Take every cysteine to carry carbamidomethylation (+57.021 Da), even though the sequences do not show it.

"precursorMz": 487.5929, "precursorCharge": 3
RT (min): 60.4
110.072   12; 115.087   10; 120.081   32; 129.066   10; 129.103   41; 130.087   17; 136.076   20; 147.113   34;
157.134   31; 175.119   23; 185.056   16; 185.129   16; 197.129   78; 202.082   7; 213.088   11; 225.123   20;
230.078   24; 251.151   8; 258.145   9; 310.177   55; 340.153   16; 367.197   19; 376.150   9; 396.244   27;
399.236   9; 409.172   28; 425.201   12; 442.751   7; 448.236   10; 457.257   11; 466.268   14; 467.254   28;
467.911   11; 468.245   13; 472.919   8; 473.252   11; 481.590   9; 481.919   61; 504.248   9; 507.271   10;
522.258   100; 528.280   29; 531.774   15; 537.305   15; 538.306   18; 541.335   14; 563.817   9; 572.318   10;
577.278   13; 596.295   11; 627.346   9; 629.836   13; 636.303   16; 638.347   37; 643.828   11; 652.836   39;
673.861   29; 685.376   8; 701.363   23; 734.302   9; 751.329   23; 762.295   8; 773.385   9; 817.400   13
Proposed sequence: RLEEVTRELCR, probability 99%
Modifications: only the fixed ones
Chemical formula: C59H105N21O20S
Intensity explained: 25%
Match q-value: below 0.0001
Precursor neutral mass: 1459.757 Da
What each peak is: y(1) at 175.119; y(3) at 448.236; y(4) at 577.278; y(5)++ at 367.197; y(7)++ at 467.254; y(8)++ at 531.774; y(9)++ at 596.295; y(10)++ at 652.836; b(3) at 399.236; b(4) at 528.280; b(5) at 627.346; b(7)++ at 442.751; b(8)++ at 507.271; b(9)++ at 563.817; b(10)++ at 643.828; y(6)-NH3 at 817.400; precursor-H2O+++ at 481.590; precursor-NH3+++ at 481.919

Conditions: This sample is of Mus musculus origin. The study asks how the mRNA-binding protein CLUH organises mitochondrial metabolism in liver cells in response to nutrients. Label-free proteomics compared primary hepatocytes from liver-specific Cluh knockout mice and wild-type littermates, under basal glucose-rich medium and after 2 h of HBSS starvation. Recorded for this sample: material: primary hepatocytes; genotype: liver-specific Cluh knockout. Protease for the digest: trypsin. MS2 spectra: HCD, acquired on Q Exactive.